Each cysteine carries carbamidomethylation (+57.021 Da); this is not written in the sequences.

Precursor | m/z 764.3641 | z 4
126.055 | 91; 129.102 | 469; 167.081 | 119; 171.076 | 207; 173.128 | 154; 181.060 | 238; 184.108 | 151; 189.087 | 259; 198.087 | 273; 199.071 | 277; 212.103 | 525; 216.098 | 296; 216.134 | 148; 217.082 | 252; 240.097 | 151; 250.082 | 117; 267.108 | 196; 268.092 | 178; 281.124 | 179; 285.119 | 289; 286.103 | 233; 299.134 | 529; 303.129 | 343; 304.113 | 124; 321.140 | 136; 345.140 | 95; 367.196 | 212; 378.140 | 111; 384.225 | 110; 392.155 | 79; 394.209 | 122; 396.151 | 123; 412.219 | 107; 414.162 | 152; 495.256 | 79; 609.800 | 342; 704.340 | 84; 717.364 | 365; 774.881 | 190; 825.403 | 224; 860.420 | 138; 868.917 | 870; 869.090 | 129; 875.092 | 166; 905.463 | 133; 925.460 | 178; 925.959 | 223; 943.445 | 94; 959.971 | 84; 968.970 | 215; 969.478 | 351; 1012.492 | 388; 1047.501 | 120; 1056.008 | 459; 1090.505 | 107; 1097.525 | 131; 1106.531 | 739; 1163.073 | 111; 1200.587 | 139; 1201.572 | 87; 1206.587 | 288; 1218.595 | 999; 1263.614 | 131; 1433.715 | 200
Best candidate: ESSQPNSLTSSSISTDSKPSESREEKEK - high, 99%
Modifications: none
Calculated mass: 3053.4273 Da
Precursor error: +0.0 ppm
Bond coverage: 17 of 27
Precursor neutral mass: 3053.427 Da
Fragment ions: 129.102: y1-H2O, 184.108: PN-CO internal, 189.087: a2, 198.087: SQ-H2O internal, 199.071: b2-H2O, 212.103: PN internal, 216.098: SQ internal, 216.134: SK internal, 217.082: b2, 281.124: PNS-H2O internal, 285.119: SSQ-H2O internal, 286.103: b3-H2O, 299.134: PNS internal, 303.129: SSQ internal, 304.113: b3, 412.219: PNSL internal, 414.162: b4-H2O, 609.800: y10 2+, 704.340: y19 3+, 717.364: y12 2+, 774.881: y13 2+, 825.403: y14 2+, 868.917: y15 2+, 875.092: y24 3+, 905.463: y7, 925.460: y16 2+, 925.959: y16 2+ isotope, 959.971: y17-H2O 2+, 968.970: y17 2+, 969.478: y17 2+ isotope, 1012.492: y18 2+, 1047.501: y19-NH3 2+, 1056.008: y19 2+, 1097.525: y20-H2O 2+, 1106.531: y20 2+, 1163.073: y21 2+, 1200.587: y10-H2O, 1201.572: y10-NH3, 1206.587: y22 2+, 1218.595: y10, 1263.614: y23 2+, 1433.715: y12

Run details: Proteins were cut into peptides with trypsin. Instrument | Orbitrap Fusion.